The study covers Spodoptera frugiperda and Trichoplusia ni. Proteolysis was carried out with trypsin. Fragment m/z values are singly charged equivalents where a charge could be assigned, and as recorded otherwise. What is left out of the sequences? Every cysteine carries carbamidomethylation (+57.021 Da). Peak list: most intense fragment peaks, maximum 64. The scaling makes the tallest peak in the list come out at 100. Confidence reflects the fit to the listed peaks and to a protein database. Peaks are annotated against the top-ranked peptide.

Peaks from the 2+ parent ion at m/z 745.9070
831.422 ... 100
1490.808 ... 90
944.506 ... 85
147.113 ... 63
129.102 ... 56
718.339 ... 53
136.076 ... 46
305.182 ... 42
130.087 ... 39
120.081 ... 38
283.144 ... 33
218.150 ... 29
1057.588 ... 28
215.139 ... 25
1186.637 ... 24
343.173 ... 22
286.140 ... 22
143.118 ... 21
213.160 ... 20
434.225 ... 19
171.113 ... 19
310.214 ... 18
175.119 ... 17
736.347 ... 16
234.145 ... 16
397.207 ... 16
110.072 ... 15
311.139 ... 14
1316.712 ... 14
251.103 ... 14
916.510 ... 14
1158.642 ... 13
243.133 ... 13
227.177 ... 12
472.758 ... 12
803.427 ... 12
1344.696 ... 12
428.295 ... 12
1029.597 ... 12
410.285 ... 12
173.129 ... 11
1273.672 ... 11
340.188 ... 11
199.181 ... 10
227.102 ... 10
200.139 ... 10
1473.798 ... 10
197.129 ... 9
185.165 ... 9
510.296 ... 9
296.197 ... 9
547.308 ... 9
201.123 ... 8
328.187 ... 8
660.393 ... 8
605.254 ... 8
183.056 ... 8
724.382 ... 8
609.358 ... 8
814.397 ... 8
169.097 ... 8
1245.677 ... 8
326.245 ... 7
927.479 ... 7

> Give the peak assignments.
147.113 y1, 218.150 y2, 305.182 y3, 434.225 y4, 547.308 y5, 660.393 y6, 343.173 b3, 605.254 b5, 718.339 b6, 831.422 b7, 944.506 b8, 472.758 b8(2+), 1057.588 b9, 1186.637 b10, 1273.672 b11, 1344.696 b12, 129.102 y1-H2O, 130.087 y1-NH3, 200.139 y2-H2O, 201.123 y2-NH3, 814.397 b7-NH3, 927.479 b8-NH3, 803.427 a7, 916.510 a8, 1029.597 a9, 1158.642 a10, 1245.677 a11, 1316.712 a12, 1490.808 parent, 199.181 internal-LI-CO, 215.139 internal-IE-CO, 227.177 internal-LI, 243.133 internal-IE

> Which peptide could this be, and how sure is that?
RADMMLILIESAK
Match confidence: 0.99

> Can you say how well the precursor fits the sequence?
The theoretical m/z is 745.9071, which gives an error of -0.1 ppm.

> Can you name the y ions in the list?
y1, y2, y3, y4, y5 and y6.